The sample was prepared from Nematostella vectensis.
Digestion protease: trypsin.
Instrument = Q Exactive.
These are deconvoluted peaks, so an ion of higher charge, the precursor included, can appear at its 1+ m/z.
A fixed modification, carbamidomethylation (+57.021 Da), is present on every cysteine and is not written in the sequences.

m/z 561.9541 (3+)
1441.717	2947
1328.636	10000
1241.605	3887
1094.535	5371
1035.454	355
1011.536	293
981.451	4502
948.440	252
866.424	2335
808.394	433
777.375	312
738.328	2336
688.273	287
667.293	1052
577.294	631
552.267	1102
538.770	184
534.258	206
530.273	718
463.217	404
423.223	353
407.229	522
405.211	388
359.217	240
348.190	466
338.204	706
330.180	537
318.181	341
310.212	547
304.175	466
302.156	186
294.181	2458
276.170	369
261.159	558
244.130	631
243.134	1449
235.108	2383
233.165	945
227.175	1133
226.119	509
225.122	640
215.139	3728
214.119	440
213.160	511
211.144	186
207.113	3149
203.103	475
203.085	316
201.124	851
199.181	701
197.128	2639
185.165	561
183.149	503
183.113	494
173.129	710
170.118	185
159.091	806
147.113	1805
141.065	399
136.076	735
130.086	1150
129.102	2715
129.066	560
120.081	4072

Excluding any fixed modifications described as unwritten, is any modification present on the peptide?
None.

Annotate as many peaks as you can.
147.11 -> y1 +K, 294.18 -> y2 +F, 423.22 -> y3 +E, 552.27 -> y4 +E, 667.29 -> y5 +D, 738.33 -> y6 +A, 866.42 -> y7 +K, 981.45 -> y8 +D, 1094.54 -> y9 +L, 1241.61 -> y10 +F, 1328.64 -> y11 +S, 1441.72 -> y12 +I, 243.13 -> b2 +EL, 129.10 -> y1-H2O, 130.09 -> y1-NH3, 276.17 -> y2-H2O, 405.21 -> y3-H2O, 534.26 -> y4-H2O, 538.77 -> y9-H2O^2+, 225.12 -> b2-H2O, 338.20 -> b3-H2O, 215.14 -> a2, 173.13 -> IS-CO internal, 183.11 -> IS-H2O internal, 199.18 -> LI-CO internal, 201.12 -> IS internal, 207.11 -> SF-CO internal, 227.18 -> LI internal, 233.17 -> FL-CO internal, 235.11 -> SF internal, 244.13 -> DK internal, 261.16 -> FL internal, 330.18 -> ISF-H2O internal, 348.19 -> ISF internal, 463.22 -> SFLD internal, 120.08 -> immonium F

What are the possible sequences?
ELISFLDKADEEFK
Estimated confidence: very strong
Lower-ranked matches: none

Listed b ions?
b2.

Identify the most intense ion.
The peak at m/z 1328.636 is y11: the last 11 residues (SFLDKADEEFK), charge 1+.

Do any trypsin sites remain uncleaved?
The peptide has 1, after K8.

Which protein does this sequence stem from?
Clathrin/coatomer adaptor adaptin-like N-terminal domain-containing protein (NEMVEDRAFT_v1g102295, A7S2T7), residues 384 to 397.